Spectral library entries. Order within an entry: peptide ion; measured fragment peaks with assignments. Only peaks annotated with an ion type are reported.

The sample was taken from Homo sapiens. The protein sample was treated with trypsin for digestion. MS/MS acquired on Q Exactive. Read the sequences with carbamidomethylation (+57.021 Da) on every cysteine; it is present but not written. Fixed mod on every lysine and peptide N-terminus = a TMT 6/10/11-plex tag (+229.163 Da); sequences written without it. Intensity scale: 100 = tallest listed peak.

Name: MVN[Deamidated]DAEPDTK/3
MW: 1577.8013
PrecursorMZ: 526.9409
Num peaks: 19
185.09 19 internal-PD-CO
213.09 19 internal-PD
230.17 95 tag ion
333.22 17 a1
345.20 8 y4²⁺
361.21 48 b1
376.27 90 y1
432.29 9 a2
460.28 30 b2
477.32 70 y2
574.34 17 y3-H2O
575.30 31 b3
592.35 60 y3
689.40 32 y4
690.33 100 b4
733.37 10 a5
761.37 20 b5
862.41 9 a6
890.41 6 b6
How sure: confident

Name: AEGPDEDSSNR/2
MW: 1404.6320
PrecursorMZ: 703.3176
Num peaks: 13
175.12 26 y1
230.17 100 tag ion
273.21 14 a1
301.21 15 b1
402.25 12 a2
430.25 19 b2
463.22 42 y4
487.27 15 b3
699.35 17 b5
707.29 16 y6
828.40 8 b6
943.42 12 b7
976.40 12 y9
How sure: fairly confident